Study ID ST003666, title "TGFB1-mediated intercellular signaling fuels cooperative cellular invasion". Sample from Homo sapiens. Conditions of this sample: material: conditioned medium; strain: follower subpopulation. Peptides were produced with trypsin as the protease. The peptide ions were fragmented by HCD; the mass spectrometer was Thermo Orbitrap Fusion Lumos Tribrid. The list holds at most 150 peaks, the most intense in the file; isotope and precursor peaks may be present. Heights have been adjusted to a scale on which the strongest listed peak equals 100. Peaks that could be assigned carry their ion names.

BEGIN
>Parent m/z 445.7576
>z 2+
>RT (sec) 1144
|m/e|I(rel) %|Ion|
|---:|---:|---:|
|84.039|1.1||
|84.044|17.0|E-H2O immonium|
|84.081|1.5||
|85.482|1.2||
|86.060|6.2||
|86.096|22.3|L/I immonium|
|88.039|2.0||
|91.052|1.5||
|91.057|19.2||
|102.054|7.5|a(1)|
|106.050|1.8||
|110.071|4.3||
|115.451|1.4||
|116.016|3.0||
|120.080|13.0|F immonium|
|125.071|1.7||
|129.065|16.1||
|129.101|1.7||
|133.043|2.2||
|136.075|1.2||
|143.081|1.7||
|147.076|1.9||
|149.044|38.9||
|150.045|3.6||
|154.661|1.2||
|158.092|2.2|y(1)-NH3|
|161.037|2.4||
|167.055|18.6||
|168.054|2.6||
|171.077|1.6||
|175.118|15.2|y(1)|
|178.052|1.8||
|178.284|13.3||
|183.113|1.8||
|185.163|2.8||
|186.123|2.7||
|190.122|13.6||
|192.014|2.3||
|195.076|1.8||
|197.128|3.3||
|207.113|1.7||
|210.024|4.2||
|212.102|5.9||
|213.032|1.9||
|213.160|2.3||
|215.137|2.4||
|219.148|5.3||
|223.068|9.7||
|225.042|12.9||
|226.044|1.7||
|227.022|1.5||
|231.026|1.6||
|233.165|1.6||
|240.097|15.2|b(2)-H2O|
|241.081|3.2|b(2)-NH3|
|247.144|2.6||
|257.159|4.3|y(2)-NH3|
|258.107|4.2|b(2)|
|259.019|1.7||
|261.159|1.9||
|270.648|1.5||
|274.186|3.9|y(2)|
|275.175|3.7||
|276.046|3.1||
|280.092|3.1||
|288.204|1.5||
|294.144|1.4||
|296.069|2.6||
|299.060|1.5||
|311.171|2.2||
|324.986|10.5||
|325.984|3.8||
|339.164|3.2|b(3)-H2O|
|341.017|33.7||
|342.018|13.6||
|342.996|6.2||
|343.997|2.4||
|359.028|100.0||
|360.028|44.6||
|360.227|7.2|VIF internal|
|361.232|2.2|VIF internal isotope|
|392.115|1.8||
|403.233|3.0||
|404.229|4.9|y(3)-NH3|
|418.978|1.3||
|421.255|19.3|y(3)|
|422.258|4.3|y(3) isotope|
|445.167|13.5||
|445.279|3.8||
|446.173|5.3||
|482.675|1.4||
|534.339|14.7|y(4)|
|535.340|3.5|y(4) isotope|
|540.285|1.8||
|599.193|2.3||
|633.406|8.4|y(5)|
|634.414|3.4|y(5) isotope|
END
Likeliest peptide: EQVIFVR
How sure: 99%
Mods: none
Formula: C41H67N11O11
Monoisotopic mass: 889.5022 Da
Precursor mass error: -1.7 ppm
Share of listed intensity explained: 26%
Cleavages seen: 5 of 6
From protein: Nectin-2 (NECTIN2, Q92692)
Location: 341-347
Neutral mass: 889.501 Da
Cleavage: one end was not made by the enzyme
Residues whose order the peaks leave open: E1-Q2